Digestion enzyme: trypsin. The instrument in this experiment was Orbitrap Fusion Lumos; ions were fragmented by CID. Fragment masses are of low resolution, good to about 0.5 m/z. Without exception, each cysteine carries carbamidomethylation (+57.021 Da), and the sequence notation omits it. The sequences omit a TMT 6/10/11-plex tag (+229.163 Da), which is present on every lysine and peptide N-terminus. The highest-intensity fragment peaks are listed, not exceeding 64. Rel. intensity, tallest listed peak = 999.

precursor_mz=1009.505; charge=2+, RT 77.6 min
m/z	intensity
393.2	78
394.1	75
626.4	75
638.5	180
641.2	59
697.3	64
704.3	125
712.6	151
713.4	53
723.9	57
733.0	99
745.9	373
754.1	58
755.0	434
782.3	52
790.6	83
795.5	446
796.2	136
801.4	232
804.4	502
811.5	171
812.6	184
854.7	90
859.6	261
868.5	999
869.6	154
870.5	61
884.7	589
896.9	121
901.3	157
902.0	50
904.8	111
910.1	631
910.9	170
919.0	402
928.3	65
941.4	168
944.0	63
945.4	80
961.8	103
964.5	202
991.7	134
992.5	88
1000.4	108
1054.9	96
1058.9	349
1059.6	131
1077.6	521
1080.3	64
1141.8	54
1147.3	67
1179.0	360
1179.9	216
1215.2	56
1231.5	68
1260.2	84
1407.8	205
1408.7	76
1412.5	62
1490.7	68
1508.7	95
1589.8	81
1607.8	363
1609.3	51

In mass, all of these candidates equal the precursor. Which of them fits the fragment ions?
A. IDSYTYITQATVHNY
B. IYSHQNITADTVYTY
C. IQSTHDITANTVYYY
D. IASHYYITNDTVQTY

D - IASHYYITNDTVQTY.

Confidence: 99%
Assigned peaks: 941.4 is y8; 638.5 is b4; 801.4 is b5; 964.5 is b6; 1077.6 is b7; 1407.8 is b10; 704.3 is b10^2+; 1508.7 is b11; 755.0 is b11^2+; 1607.8 is b12; 804.4 is b12^2+; 868.5 is b13^2+; 919.0 is b14^2+; 393.2 is y3-H2O; 1059.6 is b7-H2O; 1490.7 is b11-H2O; 1589.8 is b12-H2O; 1000.4 is p-H2O^2+; 1408.7 is b10 13C